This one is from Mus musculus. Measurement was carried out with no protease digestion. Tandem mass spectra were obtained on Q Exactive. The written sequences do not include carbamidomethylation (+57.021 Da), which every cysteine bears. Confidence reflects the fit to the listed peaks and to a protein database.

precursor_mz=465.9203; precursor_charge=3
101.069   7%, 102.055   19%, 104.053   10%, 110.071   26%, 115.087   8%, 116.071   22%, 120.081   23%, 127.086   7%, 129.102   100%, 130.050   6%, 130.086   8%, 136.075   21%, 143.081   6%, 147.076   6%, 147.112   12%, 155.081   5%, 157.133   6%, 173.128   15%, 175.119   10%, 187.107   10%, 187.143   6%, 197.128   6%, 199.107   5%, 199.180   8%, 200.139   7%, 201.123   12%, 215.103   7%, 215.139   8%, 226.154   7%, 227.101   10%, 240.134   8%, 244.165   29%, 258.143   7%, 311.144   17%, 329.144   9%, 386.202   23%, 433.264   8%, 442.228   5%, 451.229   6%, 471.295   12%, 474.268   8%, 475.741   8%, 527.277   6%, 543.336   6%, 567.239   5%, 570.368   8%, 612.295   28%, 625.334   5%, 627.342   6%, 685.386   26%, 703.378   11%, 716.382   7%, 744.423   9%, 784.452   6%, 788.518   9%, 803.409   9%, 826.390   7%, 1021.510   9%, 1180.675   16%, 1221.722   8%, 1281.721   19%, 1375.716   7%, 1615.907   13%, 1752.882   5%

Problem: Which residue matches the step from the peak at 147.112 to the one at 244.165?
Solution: The residue matching the gap of 97.053 is proline (P), residue mass 97.053.

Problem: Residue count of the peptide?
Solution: Residue count: 13.

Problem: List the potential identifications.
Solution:
  KAEGPEVDVNLPK - 99%

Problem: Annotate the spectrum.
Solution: 102.055: Imm-E | 129.102: y1-H2O | 130.086: y1-NH3 | 147.112: y1 | 200.139: b2 | 226.154: y2-H2O | 244.165: y2 | 329.144: internal-DVN | 386.202: b4 | 442.228: internal-DVNL | 471.295: y4 | 570.368: y5 | 612.295: b6 | 685.386: y6 | 784.452: y7 | 826.390: b8

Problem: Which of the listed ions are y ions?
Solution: y1, y2, y4, y5, y6 and y7.

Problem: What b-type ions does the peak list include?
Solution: b2, b4, b6 and b8.